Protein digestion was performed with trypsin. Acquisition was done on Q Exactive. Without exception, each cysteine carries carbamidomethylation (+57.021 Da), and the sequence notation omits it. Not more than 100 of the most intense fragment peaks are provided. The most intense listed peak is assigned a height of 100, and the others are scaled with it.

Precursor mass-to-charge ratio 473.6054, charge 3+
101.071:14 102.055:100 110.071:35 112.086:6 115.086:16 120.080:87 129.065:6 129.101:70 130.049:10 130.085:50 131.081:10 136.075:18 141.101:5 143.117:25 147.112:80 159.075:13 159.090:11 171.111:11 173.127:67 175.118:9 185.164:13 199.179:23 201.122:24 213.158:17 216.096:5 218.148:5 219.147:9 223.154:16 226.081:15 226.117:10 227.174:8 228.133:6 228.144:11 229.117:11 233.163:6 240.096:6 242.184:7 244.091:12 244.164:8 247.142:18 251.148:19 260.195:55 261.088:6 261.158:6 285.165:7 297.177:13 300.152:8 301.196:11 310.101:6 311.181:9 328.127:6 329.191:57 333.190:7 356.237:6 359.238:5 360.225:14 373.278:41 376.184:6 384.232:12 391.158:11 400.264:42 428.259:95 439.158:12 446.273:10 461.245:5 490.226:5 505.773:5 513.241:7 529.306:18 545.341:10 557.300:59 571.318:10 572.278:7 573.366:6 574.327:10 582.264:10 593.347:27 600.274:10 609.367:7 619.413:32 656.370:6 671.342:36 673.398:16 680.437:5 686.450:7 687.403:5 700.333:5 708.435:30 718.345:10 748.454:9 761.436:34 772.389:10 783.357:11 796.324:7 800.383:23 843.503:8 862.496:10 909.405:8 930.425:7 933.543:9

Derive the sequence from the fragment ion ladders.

The neutral mass is 1417.794 Da for the 3+ precursor at m/z 473.6054.

y ladder, read from the C-terminal end, beginning with water plus a proton (19.018):
y1 147.112: +128.094 = K
y2 260.195: +113.083 = L/I
y3 373.278: +113.083 = L/I
y5 619.413: +246.135 = possibly F + V (order not shown)
y6 748.454: +129.041 = E
y7 862.496: +114.042 = N
Mass difference, last y ion to MH+: 556.31 = an unread stretch

b series, N-terminal residue first, counted from a proton (1.007):
b2 228.144: +227.137 = possibly A + R, or L/I + N, or Q + V (order not shown)
b3 329.191: +101.047 = T
b4 428.259: +99.068 = V
b5 557.300: +129.041 = E
b6 671.342: +114.042 = N
b7 800.383: +129.041 = E

Sequence with mass gaps: (227.137 Da)TVENE(246.135 Da)LLK. Read L as L or I.

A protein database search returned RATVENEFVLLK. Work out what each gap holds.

Gap 227.137 -> RA (227.138)
Gap 246.135 -> FV (246.137)
Peptide mass: 1417.793 Da (calculated).

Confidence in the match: 0.99
Marked peaks: 102.055 is imm(E); 112.086 is imm(R-NH3); 120.080 is imm(F); 129.101 is y1-H2O; 130.085 is y1-NH3; 147.112 is y1; 228.144 is b2; 242.184 is y2-H2O; 260.195 is y2; 301.196 is a3; 311.181 is b3-H2O; 329.191 is b3; 360.225 is internal-FVL; 373.278 is y3; 376.184 is internal-EFV; 391.158 is internal-NEF; 400.264 is a4; 428.259 is b4; 490.226 is internal-NEFV; 529.306 is a5; 557.300 is b5; 619.413 is y5; 671.342 is b6; 748.454 is y6; 772.389 is a7; 783.357 is b7-NH3; 800.383 is b7; 862.496 is y7; 930.425 is b8-NH3